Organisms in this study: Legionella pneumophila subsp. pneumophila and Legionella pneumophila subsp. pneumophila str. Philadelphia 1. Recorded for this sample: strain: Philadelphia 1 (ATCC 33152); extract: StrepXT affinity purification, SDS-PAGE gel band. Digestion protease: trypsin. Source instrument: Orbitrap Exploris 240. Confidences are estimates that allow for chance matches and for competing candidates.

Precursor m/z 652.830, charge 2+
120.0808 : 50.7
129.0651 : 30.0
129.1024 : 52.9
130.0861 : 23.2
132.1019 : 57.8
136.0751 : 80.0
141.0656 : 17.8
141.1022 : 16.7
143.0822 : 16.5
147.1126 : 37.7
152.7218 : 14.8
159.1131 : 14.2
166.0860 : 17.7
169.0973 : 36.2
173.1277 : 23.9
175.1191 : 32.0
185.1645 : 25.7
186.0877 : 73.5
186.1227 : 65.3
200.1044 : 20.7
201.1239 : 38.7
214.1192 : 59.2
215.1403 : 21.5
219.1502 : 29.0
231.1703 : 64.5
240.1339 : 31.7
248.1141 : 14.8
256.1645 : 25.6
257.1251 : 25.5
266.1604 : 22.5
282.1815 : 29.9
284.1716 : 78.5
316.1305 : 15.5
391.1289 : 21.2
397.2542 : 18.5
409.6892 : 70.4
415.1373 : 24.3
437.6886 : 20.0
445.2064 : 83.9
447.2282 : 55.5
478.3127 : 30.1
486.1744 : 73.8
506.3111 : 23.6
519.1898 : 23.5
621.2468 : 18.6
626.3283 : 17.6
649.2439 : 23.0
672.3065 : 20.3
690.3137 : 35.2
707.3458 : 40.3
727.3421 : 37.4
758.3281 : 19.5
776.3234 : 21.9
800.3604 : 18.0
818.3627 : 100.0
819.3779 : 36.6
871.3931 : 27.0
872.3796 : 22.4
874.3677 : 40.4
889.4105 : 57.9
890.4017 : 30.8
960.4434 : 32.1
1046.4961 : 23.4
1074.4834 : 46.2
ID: ISVM(ox)GGEQAANVL
Certainty: 99%
Runners-up: none
Formula: C54H93N15O20S
Calculated mass: 1303.6442 Da
Matched intensity: 31%
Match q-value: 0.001
Taxon: Legionella pneumophila
Cleavage: one end was not made by the enzyme
Order not fixed by the main ion series: I1-S2, V3-M4, G5-E7
Peaks accounted for: 132.1019 is y1, 231.1703 is y2, 201.1239 is b2, 447.2282 is b4, 690.3137 is b7, 818.3627 is b8, 889.4105 is b9, 960.4434 is b10, 1074.4834 is b11, 282.1815 is b3-H2O, 672.3065 is b7-H2O, 800.3604 is b8-H2O, 871.3931 is b9-H2O, 872.3796 is b9-NH3, 173.1277 is a2, 1046.4961 is a11, 257.1251 is internal AAN, 391.1289 is internal M(ox)GGE